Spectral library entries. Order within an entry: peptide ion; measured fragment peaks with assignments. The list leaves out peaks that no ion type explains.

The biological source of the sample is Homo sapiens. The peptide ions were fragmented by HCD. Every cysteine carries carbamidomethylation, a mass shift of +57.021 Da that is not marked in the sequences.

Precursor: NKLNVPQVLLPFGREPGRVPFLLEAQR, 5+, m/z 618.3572
101.071 100 imm(Q) / 102.055 54 imm(E) / 120.081 390 imm(F) / 175.119 186 y1 / 226.118 484 b2-NH3
228.134 91 internal-LN / 243.146 130 b2 / 308.674 63 y5(2+) / 325.186 129 b6-NH3(2+) / 338.218 75 b3-H2O
356.228 107 b3 / 374.213 313 y3 / 397.729 92 b7(2+) / 438.271 60 internal-PQVL / 447.262 71 b8(2+)
453.244 65 b4-NH3 / 455.297 59 internal-KLNV / 470.271 208 b4 / 503.257 441 y4 / 552.314 172 b5-NH3
569.339 626 b5 / 616.340 202 y5 / 657.029 999 y17(3+) / 691.897 178 y12(2+) / 694.724 439 y18(3+)
732.418 900 y19(3+) / 765.441 839 y20(3+) / 787.120 75 b21(3+) / 794.450 260 b7 / 808.128 292 y21(3+)
824.813 92 b22(3+) / 840.479 213 y22(3+) / 893.518 122 b8 / 976.526 57 y17-NH3(2+)
Confidence in the match: high, 99%

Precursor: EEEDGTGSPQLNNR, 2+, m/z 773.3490
175.121 43 y1 / 226.120 35 internal-PQ / 231.099 57 a2 / 241.083 76 b2-H2O / 259.094 74 b2
289.166 39 y2 / 370.127 67 b3-H2O / 403.208 188 y3 / 516.293 287 y4 / 724.380 72 y6-NH3
741.406 999 y6 / 828.446 201 y7 / 867.456 55 y8-H2O / 885.464 564 y8 / 986.504 73 y9
1043.533 185 y10 / 1158.546 65 y11
Confidence in the match: high, 99%

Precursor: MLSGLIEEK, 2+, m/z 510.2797
129.103 55 y1-H2O / 130.087 24 y1-NH3 / 147.114 36 y1 / 201.125 30 internal-LS / 217.138 999 a2
243.136 26 internal-IE / 245.133 198 b2 / 258.146 158 y2-H2O / 276.157 111 y2 / 332.165 27 b3
371.232 44 internal-LSGL / 372.178 17 internal-IEE / 387.190 136 y3-H2O / 405.200 90 y3 / 500.273 48 y4-H2O
518.285 111 y4 / 631.370 34 y5 / 688.391 137 y6 / 757.413 33 y7-H2O / 775.423 960 y7
888.509 218 y8
Confidence in the match: high, 99%

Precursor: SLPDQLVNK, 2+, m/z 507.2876
129.103 122 y1-H2O / 130.087 35 y1-NH3 / 147.113 68 y1 / 173.129 793 a2 / 185.092 48 internal-PD-CO
201.124 152 b2 / 213.087 110 internal-PD / 242.151 26 internal-QL / 244.130 33 y2-NH3 / 261.157 124 y2
341.147 196 internal-PDQ / 357.178 37 internal-DQL / 360.226 82 y3 / 398.716 64 y7-NH3(2+) / 407.228 999 y7(2+)
454.231 163 internal-LPDQ / 473.310 71 y4 / 553.300 123 internal-PDQLV / 584.341 71 y5-NH3 / 601.369 142 y5
667.343 40 internal-PDQLVN / 716.396 267 y6 / 813.448 591 y7
Confidence in the match: high, 99%

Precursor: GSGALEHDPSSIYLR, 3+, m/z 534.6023
102.056 102 imm(E) / 110.072 464 imm(H) / 117.066 218 a2 / 127.051 121 b2-H2O / 136.076 421 imm(Y)
145.061 257 b2 / 157.134 76 internal-AL-CO / 173.129 363 internal-SI-CO / 175.119 431 y1 / 184.072 241 b3-H2O
185.129 108 internal-AL / 201.124 164 internal-SI / 242.150 102 internal-GAL / 249.099 73 internal-EH-H2O / 253.093 302 internal-HD
267.109 127 internal-EH / 288.203 133 y2 / 364.125 103 internal-EHD-H2O / 375.164 112 b8-H2O(2+) / 382.136 127 internal-EHD
418.237 79 y7(2+) / 451.266 463 y3 / 495.220 107 internal-LEHD / 544.281 233 y9(2+) / 564.352 168 y4
651.383 310 y5 / 665.343 84 y11(2+) / 729.374 213 y13(2+) / 729.874 218 y13(2+) M+1 / 738.415 160 y6
817.461 70 y7-H2O / 835.468 999 y7 / 950.494 257 y8 / 1087.557 87 y9
Confidence in the match: high, 99%